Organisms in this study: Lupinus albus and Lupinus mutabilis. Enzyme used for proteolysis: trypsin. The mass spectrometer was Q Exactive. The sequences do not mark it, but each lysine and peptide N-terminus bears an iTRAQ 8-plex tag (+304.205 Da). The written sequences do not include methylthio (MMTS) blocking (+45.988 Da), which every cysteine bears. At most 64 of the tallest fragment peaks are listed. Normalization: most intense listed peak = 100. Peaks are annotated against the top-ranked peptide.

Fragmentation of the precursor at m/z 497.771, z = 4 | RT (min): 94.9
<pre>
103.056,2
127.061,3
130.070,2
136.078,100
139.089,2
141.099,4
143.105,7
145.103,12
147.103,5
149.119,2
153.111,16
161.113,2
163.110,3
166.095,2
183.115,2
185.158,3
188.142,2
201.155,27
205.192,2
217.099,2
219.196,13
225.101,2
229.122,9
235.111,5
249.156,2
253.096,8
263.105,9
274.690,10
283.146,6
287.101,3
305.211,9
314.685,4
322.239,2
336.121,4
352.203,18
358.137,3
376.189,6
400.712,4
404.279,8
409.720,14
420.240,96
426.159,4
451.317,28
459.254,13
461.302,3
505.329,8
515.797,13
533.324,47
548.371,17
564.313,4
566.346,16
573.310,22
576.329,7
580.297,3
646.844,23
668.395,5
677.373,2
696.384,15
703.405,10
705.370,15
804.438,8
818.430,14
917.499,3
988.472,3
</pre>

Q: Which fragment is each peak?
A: 451.317 -> y1 +K; 566.346 -> y2 +D; 703.405 -> y3 +H; 352.203 -> y3 2+; 818.430 -> y4 +D; 409.720 -> y4 2+; 917.499 -> y5 +V; 459.254 -> y5 2+; 515.797 -> y6 2+ +L; 573.310 -> y7 2+ +D; 646.844 -> y8 2+ +F; 420.240 -> b1 +D; 533.324 -> b2 +I; 696.384 -> b3 +Y; 400.712 -> y4-H2O 2+; 505.329 -> a2; 668.395 -> a3; 225.101 -> int(DH-CO); 253.096 -> int(DH); 263.105 -> int(FD); 376.189 -> int(FDL); 136.078 -> imm Y; 305.211 -> tag ion

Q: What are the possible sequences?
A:
#1 DIYFDLVDHDK	secure

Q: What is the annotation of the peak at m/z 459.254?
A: m/z 459.254 is labelled y5 2+, which refers to the last 5 residues (VDHDK), charge 2+.